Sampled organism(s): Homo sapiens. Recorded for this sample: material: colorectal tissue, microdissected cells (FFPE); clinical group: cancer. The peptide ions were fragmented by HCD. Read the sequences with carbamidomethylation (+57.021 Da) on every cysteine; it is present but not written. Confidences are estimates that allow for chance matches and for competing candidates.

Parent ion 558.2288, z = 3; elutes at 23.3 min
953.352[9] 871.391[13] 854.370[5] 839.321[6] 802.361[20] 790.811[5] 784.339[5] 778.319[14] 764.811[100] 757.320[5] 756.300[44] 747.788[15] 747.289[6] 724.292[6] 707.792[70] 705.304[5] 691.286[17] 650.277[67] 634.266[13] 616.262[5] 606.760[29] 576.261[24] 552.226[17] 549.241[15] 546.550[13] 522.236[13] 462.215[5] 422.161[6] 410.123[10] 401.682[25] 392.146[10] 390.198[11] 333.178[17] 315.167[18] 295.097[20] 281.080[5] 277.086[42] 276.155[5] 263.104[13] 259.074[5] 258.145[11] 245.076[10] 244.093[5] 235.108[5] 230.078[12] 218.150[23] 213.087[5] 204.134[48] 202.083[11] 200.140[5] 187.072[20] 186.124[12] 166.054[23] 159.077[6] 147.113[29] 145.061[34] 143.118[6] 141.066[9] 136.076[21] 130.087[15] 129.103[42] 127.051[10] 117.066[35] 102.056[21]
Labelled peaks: [(147.113, "y1 +K"), (204.134, "y2 +G"), (333.178, "y3 +E"), (462.215, "y4 +E"), (576.261, "y5 +N"), (691.286, "y6 +D"), (778.319, "y7 +S"), (549.241, "y9^2 +RY"), (606.760, "y10^2 +D"), (650.277, "y11^2 +S"), (707.792, "y12^2 +D"), (764.811, "y13^2 +N"), (145.061, "b2 +GS"), (129.103, "y1-18"), (130.087, "y1-17"), (186.124, "y2-18"), (315.167, "y3-18"), (756.300, "y13-17^2"), (127.051, "b2-18"), (117.066, "a2"), (552.226, "precursor-18^3"), (159.077, "int(EG-28)"), (187.072, "int(EG)"), (202.083, "int(SN)"), (230.078, "int(ND)"), (244.093, "int(NE)"), (102.056, "imm. E"), (136.076, "imm. Y")]
Top hit: GSNDSDRYSDNEEGK - confident
Elemental formula: C64H97N21O32
Precursor error: +2.2 ppm
Intensity explained: 66%
Taxon: Homo sapiens